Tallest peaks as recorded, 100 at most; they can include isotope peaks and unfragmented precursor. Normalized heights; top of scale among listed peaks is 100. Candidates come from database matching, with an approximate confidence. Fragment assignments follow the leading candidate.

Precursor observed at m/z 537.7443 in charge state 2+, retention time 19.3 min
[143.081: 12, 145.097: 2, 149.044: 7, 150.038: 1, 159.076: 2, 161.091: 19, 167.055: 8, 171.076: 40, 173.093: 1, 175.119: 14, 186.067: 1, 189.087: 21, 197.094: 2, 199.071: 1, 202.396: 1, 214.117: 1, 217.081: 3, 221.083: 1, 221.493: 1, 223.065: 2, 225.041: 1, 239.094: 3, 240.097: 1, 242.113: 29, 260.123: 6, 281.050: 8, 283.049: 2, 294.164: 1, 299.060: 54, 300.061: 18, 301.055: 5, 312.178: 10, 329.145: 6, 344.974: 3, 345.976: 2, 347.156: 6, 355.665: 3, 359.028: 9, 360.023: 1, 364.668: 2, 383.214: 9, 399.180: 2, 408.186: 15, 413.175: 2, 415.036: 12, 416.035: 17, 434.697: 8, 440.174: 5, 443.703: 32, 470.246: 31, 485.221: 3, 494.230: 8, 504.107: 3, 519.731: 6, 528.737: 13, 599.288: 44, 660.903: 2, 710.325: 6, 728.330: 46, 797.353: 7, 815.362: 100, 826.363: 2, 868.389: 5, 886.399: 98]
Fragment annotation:
internal TA-CO 145.097
internal AS 159.076
a(2) 161.091
b(2)-H2O 171.076
internal TA 173.093
y(1) 175.119
b(2) 189.087
internal SE-H2O 199.071
internal SE 217.081
b(3)-H2O 242.113
b(3) 260.123
y(2)-H2O 294.164
y(2) 312.178
b(4)-H2O 329.145
b(4) 347.156
y(6)-H2O^2 355.665
y(6)^2 364.668
y(3) 383.214
y(7)-H2O^2 399.180
y(7)^2 408.186
y(8)-H2O^2 434.697
y(8)^2 443.703
y(4) 470.246
y(9)-H2O^2 485.221
y(9)^2 494.230
parent-H2O^2 528.737
y(5) 599.288
y(6)-H2O 710.325
y(6) 728.330
y(7)-H2O 797.353
y(7) 815.362
y(8)-H2O 868.389
y(8) 886.399
Putative peptide: STASEESAHR [firm]
Modifications: none; Formula: C41H67N15O19; Calculated mass: 1073.4738 Da; Intensity explained: 75%; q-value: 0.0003; Neutral mass: 1073.474 Da; Residues whose order the peaks leave open: none

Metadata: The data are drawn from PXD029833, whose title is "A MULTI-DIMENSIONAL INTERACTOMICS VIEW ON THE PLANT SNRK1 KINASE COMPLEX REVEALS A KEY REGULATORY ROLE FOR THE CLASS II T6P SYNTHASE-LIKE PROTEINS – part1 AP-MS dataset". This one is from Arabidopsis thaliana. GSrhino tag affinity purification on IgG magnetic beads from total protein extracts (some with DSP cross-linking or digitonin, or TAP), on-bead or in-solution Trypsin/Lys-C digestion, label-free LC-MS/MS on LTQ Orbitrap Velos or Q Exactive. Digestion of the proteins employed trypsin.